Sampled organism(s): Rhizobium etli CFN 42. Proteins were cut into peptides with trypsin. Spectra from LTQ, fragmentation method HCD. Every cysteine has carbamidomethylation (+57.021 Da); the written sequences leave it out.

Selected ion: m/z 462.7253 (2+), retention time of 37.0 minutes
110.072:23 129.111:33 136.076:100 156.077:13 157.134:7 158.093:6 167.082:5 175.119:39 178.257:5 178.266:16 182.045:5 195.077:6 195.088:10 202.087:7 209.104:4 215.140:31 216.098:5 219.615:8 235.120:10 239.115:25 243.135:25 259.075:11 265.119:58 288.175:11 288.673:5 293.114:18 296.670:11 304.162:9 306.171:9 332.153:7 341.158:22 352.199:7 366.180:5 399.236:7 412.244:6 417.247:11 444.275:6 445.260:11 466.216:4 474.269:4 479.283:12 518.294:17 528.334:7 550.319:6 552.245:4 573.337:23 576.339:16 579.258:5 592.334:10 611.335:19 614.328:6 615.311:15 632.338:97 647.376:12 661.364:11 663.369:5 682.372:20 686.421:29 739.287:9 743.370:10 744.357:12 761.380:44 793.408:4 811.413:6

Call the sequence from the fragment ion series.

The uncharged mass of the precursor at m/z 462.7253 (2+) is 923.436 Da.

y series | from C-terminus | start H2O + H+ (19.018):
y1 175.119: +156.101 = R
y2 304.162: +129.043 = E
y3 417.247: +113.085 = L/I
y4 518.294: +101.047 = T
y5 632.338: +114.044 = N
y6 761.380: +129.042 = E
Difference between MH+ and the last y ion: 163.06 = Y

We match the spectrum to YENTLER, calculated mass 923.435 Da. The masses do not tell L from I, so that choice is not read from the ladders.

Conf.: very high, 99%
Fragment matches: 136.076 imm. Y | 158.093 y1-NH3 | 175.119 y1 | 215.140 internal TL | 216.098 internal NT | 243.135 internal LE | 265.119 a2 | 293.114 b2 | 304.162 y2 | 399.236 y3-H2O | 417.247 y3 | 518.294 y4 | 614.328 y5-H2O | 615.311 y5-NH3 | 632.338 y5 | 743.370 y6-H2O | 744.357 y6-NH3 | 761.380 y6
Probable second peptide in the scan: THIVEVAR (2+), giving 239.115 b2 | 352.199 b3 | 474.269 y4 | 573.337 y5 | 686.421 y6